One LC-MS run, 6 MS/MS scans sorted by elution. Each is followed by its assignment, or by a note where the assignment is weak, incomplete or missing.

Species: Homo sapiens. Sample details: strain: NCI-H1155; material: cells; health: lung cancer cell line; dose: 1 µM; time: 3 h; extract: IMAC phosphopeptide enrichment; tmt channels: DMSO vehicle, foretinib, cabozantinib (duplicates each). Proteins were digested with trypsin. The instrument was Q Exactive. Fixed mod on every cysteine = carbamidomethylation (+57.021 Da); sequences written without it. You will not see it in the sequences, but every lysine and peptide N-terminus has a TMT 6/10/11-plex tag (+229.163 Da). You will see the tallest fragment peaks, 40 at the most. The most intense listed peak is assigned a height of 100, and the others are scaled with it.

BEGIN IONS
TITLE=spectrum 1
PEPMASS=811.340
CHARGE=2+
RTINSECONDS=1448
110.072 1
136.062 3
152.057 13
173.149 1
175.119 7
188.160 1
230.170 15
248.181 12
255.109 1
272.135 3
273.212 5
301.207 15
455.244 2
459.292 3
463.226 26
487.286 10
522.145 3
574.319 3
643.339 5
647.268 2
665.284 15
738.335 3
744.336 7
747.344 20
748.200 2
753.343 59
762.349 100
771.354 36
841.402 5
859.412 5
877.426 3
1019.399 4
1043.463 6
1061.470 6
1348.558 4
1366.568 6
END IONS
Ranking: {"AWSS(+79.97)TDSDSSNR": "80%", "AWSST(+79.97)DSDSSNR": "10%"}
Same sequence; the site is what is uncertain.
Assigned peaks (best match): {"y1": 175.119, "intact tag": 230.170, "y2-NH3": 272.135, "a1": 273.212, "b1": 301.207, "a2": 459.292, "y4": 463.226, "b2": 487.286, "b3": 574.319, "b4-H3PO4": 643.339, "y6-H2O": 647.268, "y6": 665.284, "precursor-H3PO4²⁺": 762.349, "b6-H3PO4": 859.412, "b8-H3PO4": 1061.470}

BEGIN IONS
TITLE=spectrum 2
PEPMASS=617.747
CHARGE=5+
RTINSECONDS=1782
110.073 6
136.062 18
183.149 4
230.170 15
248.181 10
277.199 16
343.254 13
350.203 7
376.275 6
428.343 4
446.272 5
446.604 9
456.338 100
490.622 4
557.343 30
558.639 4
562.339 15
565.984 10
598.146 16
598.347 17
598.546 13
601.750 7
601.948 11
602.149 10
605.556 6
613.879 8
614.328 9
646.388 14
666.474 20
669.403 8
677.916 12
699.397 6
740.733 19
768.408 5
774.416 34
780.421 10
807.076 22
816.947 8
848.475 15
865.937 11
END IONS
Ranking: {"LIPITGGNARS(+79.97)PEDQLGKHGEK": "85%"}
Assigned peaks: {"imm H": 110.073, "intact tag": 230.170, "b1": 343.254, "y4²⁺": 350.203, "y1": 376.275, "a2": 428.343, "b2": 456.338, "y9³⁺": 490.622, "y6²⁺": 557.343, "y3": 562.339, "y11³⁺": 565.984, "precursor-H3PO4⁵⁺": 598.146, "precursor-H3PO4⁵⁺ isotope": 598.347, "precursor-H3PO4⁵⁺ 2nd isotope": 598.546, "y7²⁺": 613.879, "b11-H3PO4²⁺": 646.388, "b4": 666.474, "y8-NH3²⁺": 669.403, "y8²⁺": 677.916, "y4": 699.397, "y18³⁺": 807.076, "b14-H3PO4²⁺": 816.947, "y11²⁺": 848.475, "b14²⁺": 865.937}

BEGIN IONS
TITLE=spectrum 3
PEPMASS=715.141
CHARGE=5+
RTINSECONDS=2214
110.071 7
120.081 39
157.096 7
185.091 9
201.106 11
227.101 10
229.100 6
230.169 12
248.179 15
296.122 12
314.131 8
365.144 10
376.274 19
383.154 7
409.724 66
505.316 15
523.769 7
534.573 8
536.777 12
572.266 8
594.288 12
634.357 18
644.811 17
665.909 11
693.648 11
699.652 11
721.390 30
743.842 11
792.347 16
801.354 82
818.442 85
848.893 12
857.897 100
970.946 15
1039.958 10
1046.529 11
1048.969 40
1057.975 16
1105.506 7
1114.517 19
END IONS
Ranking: {"RRWDNDDM(+15.99)TDDIPESSLFSPMPSEEK": "90%"}
Assigned peaks: {"imm F": 120.081, "intact tag": 230.169, "internal PES-H2O": 296.122, "internal PES": 314.131, "y1": 376.274, "y5²⁺": 409.724, "y2": 505.316, "y7²⁺": 523.769, "b6²⁺": 536.777, "b7²⁺": 594.288, "y3": 634.357, "y4": 721.390, "y5": 818.442, "y7": 1046.529}

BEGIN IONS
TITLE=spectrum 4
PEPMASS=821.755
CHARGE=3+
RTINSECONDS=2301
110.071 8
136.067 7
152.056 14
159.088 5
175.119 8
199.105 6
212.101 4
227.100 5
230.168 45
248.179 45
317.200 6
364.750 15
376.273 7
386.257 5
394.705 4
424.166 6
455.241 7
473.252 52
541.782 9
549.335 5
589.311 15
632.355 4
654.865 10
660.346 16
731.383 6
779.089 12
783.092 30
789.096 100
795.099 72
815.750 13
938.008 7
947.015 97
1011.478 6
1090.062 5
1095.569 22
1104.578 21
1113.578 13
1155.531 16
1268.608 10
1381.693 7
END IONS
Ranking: {"SSS(+79.97)PGKLLGSGYGGLTGGSSR": "80%", "SS(+79.97)SPGKLLGSGYGGLTGGSSR": "10%"}
Same sequence; the site is what is uncertain.
Assigned peaks (best match): {"y1": 175.119, "intact tag": 230.168, "b1": 317.200, "b3-H3PO4": 473.252, "b6²⁺": 541.782, "b7-H3PO4²⁺": 549.335, "b8²⁺": 654.865, "precursor-H3PO4³⁺": 789.096, "precursor-H2O³⁺": 815.750, "y18-H2O²⁺": 938.008, "y18²⁺": 947.015, "y11": 1011.478, "y13": 1155.531, "y14": 1268.608, "y15": 1381.693}

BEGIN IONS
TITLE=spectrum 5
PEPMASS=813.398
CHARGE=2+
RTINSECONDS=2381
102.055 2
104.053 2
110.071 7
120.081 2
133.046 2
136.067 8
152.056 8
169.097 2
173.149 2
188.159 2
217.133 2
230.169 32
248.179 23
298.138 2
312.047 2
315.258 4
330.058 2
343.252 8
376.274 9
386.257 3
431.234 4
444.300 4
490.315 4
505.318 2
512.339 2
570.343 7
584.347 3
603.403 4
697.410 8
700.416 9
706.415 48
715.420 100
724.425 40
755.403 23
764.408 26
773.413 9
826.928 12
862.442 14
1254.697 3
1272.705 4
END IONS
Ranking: {"LTGS(+79.97)TSS(+79.97)LNK": "40%", "LTGS(+79.97)TS(+79.97)SLNK": "25%", "LTGS(+79.97)T(+79.97)SSLNK": "15%", "LTGSTS(+79.97)S(+79.97)LNK": "5%"}
Same sequence; the site is what is uncertain.
Assigned peaks (best match): {"intact tag": 230.169, "a1": 315.258, "b1": 343.252, "y1": 376.274, "b2": 444.300, "y2": 490.315, "b4-H3PO4": 570.343, "y3": 603.403, "precursor-H3PO4²⁺": 764.408}

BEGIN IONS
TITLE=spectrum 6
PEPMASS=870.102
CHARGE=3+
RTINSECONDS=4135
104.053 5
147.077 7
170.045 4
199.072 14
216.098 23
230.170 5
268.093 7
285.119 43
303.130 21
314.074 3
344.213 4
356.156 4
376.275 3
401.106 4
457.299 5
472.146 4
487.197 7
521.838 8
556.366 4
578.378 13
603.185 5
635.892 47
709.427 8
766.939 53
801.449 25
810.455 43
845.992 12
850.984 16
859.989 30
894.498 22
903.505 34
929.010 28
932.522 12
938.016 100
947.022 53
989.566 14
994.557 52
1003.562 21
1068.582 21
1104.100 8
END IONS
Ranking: {"NIVEKIDFDSVSSIMASS(+79.97)Q": "95%"}
Assigned peaks: {"imm M": 104.053, "y1": 147.077, "y2-H3PO4": 216.098, "intact tag": 230.170, "y3-H3PO4": 303.130, "y2": 314.074, "b1": 344.213, "y3": 401.106, "b2": 457.299, "y4": 472.146, "b5²⁺": 521.838, "b3": 556.366, "b6²⁺": 578.378, "y5": 603.185, "b7²⁺": 635.892, "b8²⁺": 709.427, "b9²⁺": 766.939, "b10-H2O²⁺": 801.449, "b10²⁺": 810.455, "b11-H2O²⁺": 850.984, "b11²⁺": 859.989, "b12-H2O²⁺": 894.498, "b12²⁺": 903.505, "b13-H2O²⁺": 938.016, "b13²⁺": 947.022, "b14-H2O²⁺": 994.557, "b14²⁺": 1003.562}